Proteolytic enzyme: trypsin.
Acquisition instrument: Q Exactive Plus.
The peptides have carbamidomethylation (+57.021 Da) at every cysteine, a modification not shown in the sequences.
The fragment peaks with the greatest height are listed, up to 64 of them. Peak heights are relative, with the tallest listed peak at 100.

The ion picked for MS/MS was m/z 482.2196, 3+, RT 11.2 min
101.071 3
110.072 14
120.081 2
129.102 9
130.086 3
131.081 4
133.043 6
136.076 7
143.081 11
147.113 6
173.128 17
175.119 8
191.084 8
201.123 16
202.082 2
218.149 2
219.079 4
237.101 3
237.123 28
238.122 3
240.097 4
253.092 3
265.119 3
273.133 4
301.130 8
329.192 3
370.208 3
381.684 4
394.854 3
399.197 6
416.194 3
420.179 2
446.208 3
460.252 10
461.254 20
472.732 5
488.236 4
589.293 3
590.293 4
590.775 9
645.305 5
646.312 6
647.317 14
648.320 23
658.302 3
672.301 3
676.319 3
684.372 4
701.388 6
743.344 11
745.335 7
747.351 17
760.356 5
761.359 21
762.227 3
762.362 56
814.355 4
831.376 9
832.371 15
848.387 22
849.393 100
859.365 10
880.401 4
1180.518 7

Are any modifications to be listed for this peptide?
No, none.

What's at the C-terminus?
Residue: lysine (K).

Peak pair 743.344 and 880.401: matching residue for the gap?
Observed 137.057, residue mass 137.059, matched to histidine (H).

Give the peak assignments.
147.113: y1 +K; 399.197: y3 +HD; 743.344: y6 +CAL; 880.401: y7 +H; 1180.518: y9 +HY; 590.775: y9++; 672.301: y10++ +Y; 265.119: b2 +TY; 129.102: y1-H2O; 130.086: y1-NH3; 237.123: a2; 110.072: immonium H; 133.043: immonium C(cam); 136.076: immonium Y

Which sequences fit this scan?
TYHYHCALHDK (secure, 99%)

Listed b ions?
b2.